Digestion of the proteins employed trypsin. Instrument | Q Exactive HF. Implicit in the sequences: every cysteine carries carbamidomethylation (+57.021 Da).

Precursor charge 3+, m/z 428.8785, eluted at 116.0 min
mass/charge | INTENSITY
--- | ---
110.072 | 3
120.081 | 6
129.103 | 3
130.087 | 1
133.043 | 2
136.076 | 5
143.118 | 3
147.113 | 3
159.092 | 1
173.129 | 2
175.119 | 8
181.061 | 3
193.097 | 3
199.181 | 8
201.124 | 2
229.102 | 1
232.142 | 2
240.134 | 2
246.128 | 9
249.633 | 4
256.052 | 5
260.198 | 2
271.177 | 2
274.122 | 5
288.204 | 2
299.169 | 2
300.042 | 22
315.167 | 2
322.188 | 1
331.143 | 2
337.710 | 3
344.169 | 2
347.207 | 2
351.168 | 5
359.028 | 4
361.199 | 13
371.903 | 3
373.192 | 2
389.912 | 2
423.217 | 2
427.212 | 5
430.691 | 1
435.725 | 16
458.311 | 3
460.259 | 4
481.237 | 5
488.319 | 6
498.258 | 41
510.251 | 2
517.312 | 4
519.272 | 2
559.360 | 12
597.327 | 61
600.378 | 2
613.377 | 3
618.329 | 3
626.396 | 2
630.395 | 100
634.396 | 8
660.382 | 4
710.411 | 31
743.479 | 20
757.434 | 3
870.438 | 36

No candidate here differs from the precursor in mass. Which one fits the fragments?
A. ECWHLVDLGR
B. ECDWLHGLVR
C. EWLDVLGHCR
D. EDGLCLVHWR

Selected: D, EDGLCLVHWR. b and y ions that find a matching peak: 3 for A, 1 for B, 1 for C and 9 for D.

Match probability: 99%
What each peak is: 110.07 = Imm-H; 133.04 = Imm-C(cam); 159.09 = Imm-W; 175.12 = y1; 246.13 = internal LC-CO; 249.63 = y3²⁺; 274.12 = internal LC; 299.17 = y4²⁺; 331.14 = internal GLC; 344.17 = y2-NH3; 361.20 = y2; 373.19 = internal CLV; 423.22 = internal VHW; 427.21 = y6-NH3²⁺; 435.73 = y6²⁺; 498.26 = y3; 510.25 = internal CLVH; 597.33 = y4; 710.41 = y5; 870.44 = y6
Probable second peptide in the scan: LLAASLLR (2+, m/z 428.79): 288.20 = y2; 488.32 = y4; 559.36 = y5; 630.40 = y6; 743.48 = y7